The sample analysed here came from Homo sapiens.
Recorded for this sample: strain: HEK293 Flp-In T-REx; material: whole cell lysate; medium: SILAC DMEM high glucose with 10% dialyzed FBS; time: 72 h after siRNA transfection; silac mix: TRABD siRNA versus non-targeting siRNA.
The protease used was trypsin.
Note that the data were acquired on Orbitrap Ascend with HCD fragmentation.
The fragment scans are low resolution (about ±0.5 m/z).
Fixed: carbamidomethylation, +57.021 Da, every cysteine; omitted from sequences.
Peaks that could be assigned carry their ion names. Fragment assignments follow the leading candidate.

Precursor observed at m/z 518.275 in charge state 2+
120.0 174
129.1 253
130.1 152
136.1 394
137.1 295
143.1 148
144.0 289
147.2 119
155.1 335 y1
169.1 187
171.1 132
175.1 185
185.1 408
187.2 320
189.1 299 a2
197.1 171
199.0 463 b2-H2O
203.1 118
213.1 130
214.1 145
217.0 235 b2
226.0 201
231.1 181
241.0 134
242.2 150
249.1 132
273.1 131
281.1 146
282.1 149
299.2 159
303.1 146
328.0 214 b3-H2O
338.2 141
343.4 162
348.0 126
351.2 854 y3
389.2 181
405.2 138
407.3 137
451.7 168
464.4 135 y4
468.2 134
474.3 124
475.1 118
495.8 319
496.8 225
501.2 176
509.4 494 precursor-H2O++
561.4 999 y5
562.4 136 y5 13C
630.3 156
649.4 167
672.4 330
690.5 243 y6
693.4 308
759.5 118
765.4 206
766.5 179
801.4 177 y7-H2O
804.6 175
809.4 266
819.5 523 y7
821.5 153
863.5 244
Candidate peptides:
1. DTEEPLPVK[+8.0142] (0.99)
Formula: C39[13C]6H74N8[15N]2O17 | Theoretical neutral mass: 1034.5375 Da | Matched intensity: 35% | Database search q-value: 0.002 | Species: Homo sapiens | Measured neutral mass: 1034.535 Da | Order not fixed by the main ion series: D1-T2, P7-V8